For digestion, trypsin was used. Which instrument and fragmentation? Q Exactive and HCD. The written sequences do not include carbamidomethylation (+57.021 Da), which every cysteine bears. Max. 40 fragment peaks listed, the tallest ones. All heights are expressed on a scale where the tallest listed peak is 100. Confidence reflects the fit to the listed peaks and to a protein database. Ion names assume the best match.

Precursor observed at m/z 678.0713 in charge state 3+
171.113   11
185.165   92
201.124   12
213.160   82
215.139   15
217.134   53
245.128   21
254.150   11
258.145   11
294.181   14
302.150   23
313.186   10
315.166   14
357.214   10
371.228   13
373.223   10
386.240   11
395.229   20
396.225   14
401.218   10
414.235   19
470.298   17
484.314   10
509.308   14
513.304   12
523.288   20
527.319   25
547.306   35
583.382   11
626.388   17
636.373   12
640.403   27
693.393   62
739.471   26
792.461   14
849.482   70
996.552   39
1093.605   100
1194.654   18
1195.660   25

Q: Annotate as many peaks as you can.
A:
294.181 y2 +FK
395.229 y3 +T
523.288 y4 +Q
636.373 y5 +L
693.393 y6 +G
792.461 y7 +V
849.482 y8 +G
996.552 y9 +F
1093.605 y10 +P
547.306 y10^2
1194.654 y11 +T
213.160 b2 +IV
484.314 b5 +ITG
583.382 b6 +V
640.403 b7 +G
739.471 b8 +V
185.165 a2
171.113 internal GL
201.124 internal VT
215.139 internal IT
217.134 internal PF-CO
245.128 internal PF
258.145 internal TGV
302.150 internal PFG
313.186 internal GVGV
315.166 internal TGVG
357.214 internal GVVT
371.228 internal VITG
401.218 internal PFGV
1195.660 y11 iso1

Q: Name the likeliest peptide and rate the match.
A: IVITGVGVVTPFGVGLQTFK
P(correct): 0.99